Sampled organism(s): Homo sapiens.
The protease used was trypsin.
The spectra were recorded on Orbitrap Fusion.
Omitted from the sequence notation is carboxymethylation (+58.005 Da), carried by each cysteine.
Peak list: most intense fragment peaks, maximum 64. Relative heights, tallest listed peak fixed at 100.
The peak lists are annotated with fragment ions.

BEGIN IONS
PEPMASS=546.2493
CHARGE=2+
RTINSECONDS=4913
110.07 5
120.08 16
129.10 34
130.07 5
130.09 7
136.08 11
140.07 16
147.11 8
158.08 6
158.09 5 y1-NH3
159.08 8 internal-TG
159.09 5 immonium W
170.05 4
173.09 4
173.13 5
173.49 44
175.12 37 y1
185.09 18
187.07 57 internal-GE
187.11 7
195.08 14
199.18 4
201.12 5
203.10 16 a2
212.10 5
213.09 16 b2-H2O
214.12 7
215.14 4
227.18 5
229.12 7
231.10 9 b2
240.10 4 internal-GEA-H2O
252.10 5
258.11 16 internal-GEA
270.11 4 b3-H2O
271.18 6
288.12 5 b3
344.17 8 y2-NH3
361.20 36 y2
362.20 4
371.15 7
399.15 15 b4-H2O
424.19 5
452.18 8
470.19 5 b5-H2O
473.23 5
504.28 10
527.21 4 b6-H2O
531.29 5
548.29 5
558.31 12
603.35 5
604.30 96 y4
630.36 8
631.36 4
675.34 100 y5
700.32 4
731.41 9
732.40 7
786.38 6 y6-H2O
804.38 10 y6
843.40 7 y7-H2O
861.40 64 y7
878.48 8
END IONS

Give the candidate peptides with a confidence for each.
ETGEAGWWR
Probability correct: 99%
Looks chimeric with: VNFTVDQIR/2 at m/z 546.30, with b2 214.12, y4 531.29, y5 630.36, y6 731.41, y7 878.48